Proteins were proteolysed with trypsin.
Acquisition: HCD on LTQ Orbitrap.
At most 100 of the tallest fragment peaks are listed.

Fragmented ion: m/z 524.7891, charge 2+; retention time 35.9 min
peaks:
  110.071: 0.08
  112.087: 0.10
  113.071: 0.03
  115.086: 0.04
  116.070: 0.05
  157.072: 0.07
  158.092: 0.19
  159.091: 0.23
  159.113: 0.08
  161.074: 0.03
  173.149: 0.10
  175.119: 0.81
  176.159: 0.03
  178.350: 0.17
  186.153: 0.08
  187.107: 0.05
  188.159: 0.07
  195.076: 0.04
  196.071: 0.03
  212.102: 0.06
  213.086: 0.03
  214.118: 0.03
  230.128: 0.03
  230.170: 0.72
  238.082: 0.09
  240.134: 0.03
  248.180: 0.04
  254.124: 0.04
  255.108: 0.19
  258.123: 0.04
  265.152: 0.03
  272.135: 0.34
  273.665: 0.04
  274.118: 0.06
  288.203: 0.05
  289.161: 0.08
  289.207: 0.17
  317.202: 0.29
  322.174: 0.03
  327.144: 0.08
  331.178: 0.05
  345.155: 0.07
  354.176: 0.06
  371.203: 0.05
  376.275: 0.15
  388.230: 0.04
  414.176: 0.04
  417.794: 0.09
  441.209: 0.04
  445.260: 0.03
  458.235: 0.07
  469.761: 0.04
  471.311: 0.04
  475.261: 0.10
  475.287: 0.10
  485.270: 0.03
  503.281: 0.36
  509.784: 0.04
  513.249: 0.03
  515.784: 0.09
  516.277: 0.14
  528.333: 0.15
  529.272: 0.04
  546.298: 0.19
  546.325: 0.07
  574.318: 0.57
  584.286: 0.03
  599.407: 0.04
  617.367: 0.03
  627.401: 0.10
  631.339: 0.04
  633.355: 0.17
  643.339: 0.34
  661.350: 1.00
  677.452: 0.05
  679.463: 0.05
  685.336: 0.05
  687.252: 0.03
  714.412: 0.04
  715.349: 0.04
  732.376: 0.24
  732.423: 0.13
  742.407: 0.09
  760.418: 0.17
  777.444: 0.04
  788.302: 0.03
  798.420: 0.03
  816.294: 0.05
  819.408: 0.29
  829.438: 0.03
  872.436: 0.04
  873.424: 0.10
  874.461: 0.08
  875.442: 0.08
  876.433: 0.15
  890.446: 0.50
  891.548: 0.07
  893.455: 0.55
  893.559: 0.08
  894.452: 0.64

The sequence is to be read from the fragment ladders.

The precursor, m/z 524.7891 with charge state 2+, has neutral mass 1047.564 Da.

y ladder, read from the C-terminal end, beginning with water plus a proton (19.018):
y1 175.119: +156.101 = R
y2 289.161: +114.042 = N
y3 388.230: +99.069 = V
y4 475.261: +87.031 = S
y5 546.298: +71.037 = A
y6 732.376: +186.078 = W
Gap between the last y ion and the whole peptide (MH+): 316.19 = S with the terminal +229.16

Take a proton (1.007) as the start and read the b series from the N-terminus:
b1 317.202: +316.195 = S with the terminal +229.16
b2 503.281: +186.079 = W
b3 574.318: +71.037 = A
b4 661.350: +87.032 = S
b5 760.418: +99.068 = V
b6 874.461: +114.043 = N
Mass difference, last b ion to MH+ minus H2O: 156.10 = R

The spectrum matches [TMT6plex]-SWASVNR, whose calculated mass is 1047.566 Da.

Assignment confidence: near certain
Assignments: 175.119 -> y1+, 289.161 -> y2+, 388.230 -> y3+, 475.261 -> y4+, 546.298 -> y5+, 732.376 -> y6+, 317.202 -> b1+, 503.281 -> b2+, 574.318 -> b3+, 661.350 -> b4+, 760.418 -> b5+, 874.461 -> b6+, 158.092 -> y1-NH3+, 272.135 -> y2-NH3+, 371.203 -> y3-NH3+, 458.235 -> y4-NH3+, 529.272 -> y5-NH3+, 715.349 -> y6-NH3+, 485.270 -> b2-H2O+, 643.339 -> b4-H2O+, 742.407 -> b5-H2O+, 289.207 -> a1+, 475.287 -> a2+, 546.325 -> a3+, 633.355 -> a4+, 732.423 -> a5+, 515.784 -> precursor-H2O++, 516.277 -> precursor-NH3++, 159.113 -> internal SV-CO, 187.107 -> internal SV, 214.118 -> internal VN, 230.128 -> internal WA-CO, 258.123 -> internal WA, 327.144 -> internal WAS-H2O, 345.155 -> internal WAS, 112.087 -> immonium R-NH3, 159.091 -> immonium W, 230.170 -> whole tag